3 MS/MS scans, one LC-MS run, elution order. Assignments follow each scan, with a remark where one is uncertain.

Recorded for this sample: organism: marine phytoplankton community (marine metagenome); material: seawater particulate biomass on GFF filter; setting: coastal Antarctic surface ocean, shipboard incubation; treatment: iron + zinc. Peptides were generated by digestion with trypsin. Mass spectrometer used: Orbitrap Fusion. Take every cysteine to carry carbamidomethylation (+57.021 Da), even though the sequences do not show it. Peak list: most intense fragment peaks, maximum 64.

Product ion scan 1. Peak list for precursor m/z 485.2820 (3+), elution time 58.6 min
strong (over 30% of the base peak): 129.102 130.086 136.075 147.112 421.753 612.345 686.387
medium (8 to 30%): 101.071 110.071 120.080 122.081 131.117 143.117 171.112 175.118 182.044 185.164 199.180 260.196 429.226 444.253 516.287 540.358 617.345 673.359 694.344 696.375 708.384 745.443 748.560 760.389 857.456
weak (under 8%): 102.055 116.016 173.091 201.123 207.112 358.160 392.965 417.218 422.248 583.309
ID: no reliable match
Observed mass: 1452.824 Da

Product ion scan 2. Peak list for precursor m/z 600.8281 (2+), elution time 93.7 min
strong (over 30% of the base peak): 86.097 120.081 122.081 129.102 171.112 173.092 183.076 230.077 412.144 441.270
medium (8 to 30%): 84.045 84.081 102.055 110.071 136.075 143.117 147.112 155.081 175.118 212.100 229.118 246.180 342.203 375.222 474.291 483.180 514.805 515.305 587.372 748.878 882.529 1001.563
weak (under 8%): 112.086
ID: unassigned
Observed mass: 1199.642 Da

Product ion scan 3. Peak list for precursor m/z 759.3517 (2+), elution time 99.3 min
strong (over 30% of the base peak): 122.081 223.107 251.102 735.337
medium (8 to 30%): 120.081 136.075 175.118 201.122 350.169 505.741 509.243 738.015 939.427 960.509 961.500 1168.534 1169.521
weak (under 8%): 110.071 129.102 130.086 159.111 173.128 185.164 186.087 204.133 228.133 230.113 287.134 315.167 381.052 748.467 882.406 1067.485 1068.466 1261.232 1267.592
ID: no peptide assigned
Observed mass: 1516.689 Da